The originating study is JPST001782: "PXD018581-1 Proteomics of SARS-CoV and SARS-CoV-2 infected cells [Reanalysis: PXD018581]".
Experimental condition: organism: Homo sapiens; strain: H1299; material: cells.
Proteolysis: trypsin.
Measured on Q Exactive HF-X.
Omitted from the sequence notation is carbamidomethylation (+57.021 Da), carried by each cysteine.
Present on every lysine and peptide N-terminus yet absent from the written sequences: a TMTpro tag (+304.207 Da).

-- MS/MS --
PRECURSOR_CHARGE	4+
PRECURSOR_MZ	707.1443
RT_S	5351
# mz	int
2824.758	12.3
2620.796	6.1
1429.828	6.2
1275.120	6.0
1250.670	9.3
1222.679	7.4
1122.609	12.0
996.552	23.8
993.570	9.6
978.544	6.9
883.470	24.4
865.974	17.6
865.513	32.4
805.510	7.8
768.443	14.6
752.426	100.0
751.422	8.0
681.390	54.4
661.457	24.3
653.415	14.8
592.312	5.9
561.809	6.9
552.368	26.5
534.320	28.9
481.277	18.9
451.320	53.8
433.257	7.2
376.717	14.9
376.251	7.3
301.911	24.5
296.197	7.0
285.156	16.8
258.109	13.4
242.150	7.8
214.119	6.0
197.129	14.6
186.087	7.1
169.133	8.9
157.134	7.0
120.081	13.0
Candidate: ASAFALQEQPVVNAVIDDTTK
Chance of being right: 99%
Other possibilities: -
Monoisotopic mass: 2824.5468 Da
Precursor mass error: +0.5 ppm
Matched intensity: 79%
Backbone bonds with an ion: 14 of 20
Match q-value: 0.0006
Neutral mass: 2824.548 Da
Fragment ions: 451.320 = y1, 552.368 = y2, 653.415 = y3, 768.443 = y4, 883.470 = y5, 996.552 = y6, 376.251 = b1, 534.320 = b3, 681.390 = b4, 752.426 = b5, 865.513 = b6, 993.570 = b7, 1122.609 = b8, 1250.670 = b9, 751.422 = y4-NH3, 978.544 = y6-H2O, 1222.679 = a9, 169.133 = int. PV-CO, 186.087 = int. NA, 197.129 = int. PV, 214.119 = int. VN, 242.150 = int. LQ, 258.109 = int. QE, 285.156 = int. VNA, 296.197 = int. PVV, 481.277 = int. PVVNA, 120.081 = imm(F)